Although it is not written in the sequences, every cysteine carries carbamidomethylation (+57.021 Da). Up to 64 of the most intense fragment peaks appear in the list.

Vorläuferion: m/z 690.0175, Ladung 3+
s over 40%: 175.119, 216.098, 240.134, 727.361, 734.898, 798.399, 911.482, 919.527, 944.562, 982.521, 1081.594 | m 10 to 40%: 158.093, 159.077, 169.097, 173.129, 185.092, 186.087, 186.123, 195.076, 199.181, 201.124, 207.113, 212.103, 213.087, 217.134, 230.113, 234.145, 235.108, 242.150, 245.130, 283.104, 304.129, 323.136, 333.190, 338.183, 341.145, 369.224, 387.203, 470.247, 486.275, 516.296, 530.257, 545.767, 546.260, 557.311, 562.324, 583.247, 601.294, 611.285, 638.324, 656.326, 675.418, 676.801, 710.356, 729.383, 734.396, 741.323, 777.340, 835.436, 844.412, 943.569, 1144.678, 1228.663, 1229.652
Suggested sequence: ETQGNAPAAFVALAAWHTGR
Estimated confidence: almost certain, 99%
Molecular formula: C92H138N28O27
Calculated monoisotopic mass: 2067.0286 Da
Share of listed intensity explained: 41%
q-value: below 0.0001
From protein: xanthine dehydrogenase (MXAN_3143, Q1D7M7)
Protein positions: 725-744
Observed mass: 2067.031 Da
Fragment assignments:
158.093: y1-NH3
175.119: y1
213.087: b2-H2O
240.134: internal APA
333.190: y3
341.145: b3-H2O
387.203: internal PAAF
470.247: y4
557.311: internal PAAFVA
583.247: b6-H2O
656.326: y5
727.361: y6
734.396: y14²⁺
734.898: y14²⁺+i
798.399: y7
911.482: y8
982.521: y9
1081.594: y10
1228.663: y11

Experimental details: Sample species: Myxococcus xanthus DK 1622. Conditions of this sample: strain: DK1622 derivative. Digestion of the proteins employed trypsin. Which instrument? Q Exactive.